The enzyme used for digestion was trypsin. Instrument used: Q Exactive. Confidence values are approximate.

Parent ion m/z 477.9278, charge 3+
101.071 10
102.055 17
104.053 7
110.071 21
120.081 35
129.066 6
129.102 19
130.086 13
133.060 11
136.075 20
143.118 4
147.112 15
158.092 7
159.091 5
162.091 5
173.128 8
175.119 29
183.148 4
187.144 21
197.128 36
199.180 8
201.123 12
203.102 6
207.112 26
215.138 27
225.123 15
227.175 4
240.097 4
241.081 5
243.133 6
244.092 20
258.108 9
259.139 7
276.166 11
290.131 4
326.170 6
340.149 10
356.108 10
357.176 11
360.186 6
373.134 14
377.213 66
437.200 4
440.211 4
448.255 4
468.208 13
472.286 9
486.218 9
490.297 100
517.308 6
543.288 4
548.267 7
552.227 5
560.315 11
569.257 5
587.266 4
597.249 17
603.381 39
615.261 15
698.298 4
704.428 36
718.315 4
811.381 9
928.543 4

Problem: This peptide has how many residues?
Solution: The peptide is 12 residues long.

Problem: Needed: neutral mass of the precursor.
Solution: 1430.762 Da, where the mass equals 3 times (m/z − 1.00728).

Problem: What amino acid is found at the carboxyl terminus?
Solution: R = arginine.

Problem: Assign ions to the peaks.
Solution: 101.071 Q immonium, 102.055 a1, 158.092 y1-NH3, 175.119 y1, 199.180 IL-CO internal, 203.102 TT internal, 215.138 a2, 225.123 b2-H2O, 227.175 IL internal, 240.097 QE-H2O internal, 243.133 b2, 244.092 DQ internal, 258.108 QE internal, 259.139 y2-NH3, 276.166 y2, 340.149 b3-H2O, 357.176 LDQ internal, 360.186 y3-NH3, 373.134 DQE internal, 377.213 y3, 468.208 b4-H2O, 472.286 y4-H2O, 486.218 b4, 490.297 y4, 587.266 a5, 597.249 b5-H2O, 603.381 y5, 615.261 b5, 704.428 y6, 811.381 b7-H2O, 928.543 y8-H2O

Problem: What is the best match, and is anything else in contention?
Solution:
1. ELDQELTILTTR 0.99

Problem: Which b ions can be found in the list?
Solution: b2, b4 and b5.

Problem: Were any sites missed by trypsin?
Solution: No site was missed.

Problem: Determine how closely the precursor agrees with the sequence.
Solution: The expected m/z is 477.9278, making the error -0.1 ppm.